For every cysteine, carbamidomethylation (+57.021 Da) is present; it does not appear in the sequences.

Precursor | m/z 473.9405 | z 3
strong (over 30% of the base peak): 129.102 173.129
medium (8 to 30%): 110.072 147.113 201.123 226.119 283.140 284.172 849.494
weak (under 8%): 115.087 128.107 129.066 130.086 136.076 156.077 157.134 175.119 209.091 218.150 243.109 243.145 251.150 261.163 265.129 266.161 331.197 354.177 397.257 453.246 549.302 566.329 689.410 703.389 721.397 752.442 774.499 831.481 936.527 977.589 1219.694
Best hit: SLAGNKPANAVLHK
Confidence: almost certain
Mods: none
Formula: C62H106N20O18
Precursor error: +0.2 ppm
Matched intensity: 81%
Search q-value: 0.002
Cleavage: one end was not made by the enzyme
Residues whose order the peaks leave open: S1-L2, A3-N5, A8-V11
Annotated peaks:
  110.07 immonium H
  129.07 int AG
  129.10 y1-H2O
  130.09 y1-NH3
  147.11 y1
  173.13 a2
  201.12 b2
  243.11 int AGN
  243.15 int NK
  251.15 int LH
  266.16 y2-H2O
  283.14 int PAN
  284.17 y2
  354.18 int PANA
  397.26 y3
  453.25 int PANAV
  566.33 int PANAVL
  721.40 b8-H2O
  752.44 y7
  849.49 y8
  977.59 y9
  1219.69 y12

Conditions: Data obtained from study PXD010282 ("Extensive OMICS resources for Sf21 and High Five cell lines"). The study's record names Spodoptera frugiperda and Trichoplusia ni. Peptides were generated by digestion with trypsin. Fragments with a clear isotope pattern were recalculated as singly charged ions.